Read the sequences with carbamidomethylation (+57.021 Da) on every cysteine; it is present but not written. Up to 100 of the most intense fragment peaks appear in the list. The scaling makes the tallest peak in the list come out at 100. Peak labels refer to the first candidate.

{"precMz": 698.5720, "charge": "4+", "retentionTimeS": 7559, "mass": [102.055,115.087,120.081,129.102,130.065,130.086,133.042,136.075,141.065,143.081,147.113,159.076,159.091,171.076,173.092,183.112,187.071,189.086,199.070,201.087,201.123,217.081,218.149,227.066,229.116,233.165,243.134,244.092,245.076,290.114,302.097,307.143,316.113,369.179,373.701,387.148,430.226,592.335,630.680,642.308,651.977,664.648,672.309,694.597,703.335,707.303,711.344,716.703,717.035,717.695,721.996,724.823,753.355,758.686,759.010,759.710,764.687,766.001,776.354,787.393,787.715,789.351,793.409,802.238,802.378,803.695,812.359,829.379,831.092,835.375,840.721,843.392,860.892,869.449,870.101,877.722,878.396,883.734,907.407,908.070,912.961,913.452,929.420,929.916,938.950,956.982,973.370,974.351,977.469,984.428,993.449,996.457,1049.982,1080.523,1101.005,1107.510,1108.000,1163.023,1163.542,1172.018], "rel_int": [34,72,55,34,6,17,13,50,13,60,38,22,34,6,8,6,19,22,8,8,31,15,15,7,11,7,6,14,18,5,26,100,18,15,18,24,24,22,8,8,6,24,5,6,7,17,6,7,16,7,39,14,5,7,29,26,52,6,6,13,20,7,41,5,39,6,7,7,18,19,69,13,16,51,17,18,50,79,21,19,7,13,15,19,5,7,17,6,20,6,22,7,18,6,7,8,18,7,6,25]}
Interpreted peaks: y1+ +K at 147.11; y2+ +C at 307.14; y14++ at 938.95; y15+++ +D at 664.65; y17+++ +GD at 722.00; y18+++ +Q at 764.69; y19+++ +I at 802.38; y20+++ +D at 840.72; y21+++ +E at 883.73; y22+++ +A at 907.41; b2+ +AA at 143.08; b4+ +ED at 387.15; y1-H2O+ at 129.10; y1-NH3+ at 130.09; y2-NH3+ at 290.11; a2+ at 115.09; internal AED at 316.11; Imm-E at 102.06; Imm-F at 120.08; Imm-C(cam) at 133.04; Imm-W at 159.09
Best hit: AAEDIQGDDRWMSQHNRFVLDCK, very strong, 99%
Elemental formula: C117H179N37O39S2 | Calculated monoisotopic mass: 2790.2602 Da | Error: -0.5 ppm | Share of listed intensity explained: 42% | Source protein: Platelet-activating factor acetylhydrolase IB subunit alpha2 (PAFAH1B2, P68402) | Location: 14-36 | Taxon: Homo sapiens | Residues whose order the peaks leave open: G7-D8, R10-D21

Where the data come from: Species: Homo sapiens. Conditions of this sample: material: colorectal tissue, microdissected cells (FFPE); clinical group: normal mucosa. How were the ions fragmented? By HCD.